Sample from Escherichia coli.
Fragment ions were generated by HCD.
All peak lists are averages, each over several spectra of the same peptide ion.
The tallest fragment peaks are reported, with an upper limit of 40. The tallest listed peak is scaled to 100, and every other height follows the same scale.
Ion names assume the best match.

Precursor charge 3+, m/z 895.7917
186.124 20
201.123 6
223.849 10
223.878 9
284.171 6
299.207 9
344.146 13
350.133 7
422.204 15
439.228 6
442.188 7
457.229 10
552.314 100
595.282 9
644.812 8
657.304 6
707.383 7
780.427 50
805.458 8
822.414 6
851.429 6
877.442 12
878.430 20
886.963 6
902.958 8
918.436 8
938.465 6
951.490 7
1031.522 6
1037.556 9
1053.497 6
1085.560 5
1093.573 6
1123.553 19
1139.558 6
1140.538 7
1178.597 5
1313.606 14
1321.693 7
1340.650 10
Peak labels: y2 = 284.171, y14²⁺ = 902.958, y7 = 918.436, y15-H2O²⁺ = 951.490, y8 = 1031.522, y18²⁺ = 1123.553, y9 = 1178.597, b12 = 1321.693
Sequence: [+42.0106]-VLGKPQTDPTLEWFLSHC[+57.0215]HIHK
P(correct): 90%
Mods: acetylation on the N-terminus and carbamidomethylation on C18
Chemical formula: C123H185N33O33S
Theoretical neutral mass: 2684.3533 Da
Share of listed intensity explained: 14%
Bond coverage: 7 of 21
From protein: DNA-binding transcriptional dual regulator CRP (crp, P0ACJ8)
Position in protein: 2-23
Protein's organism: Escherichia coli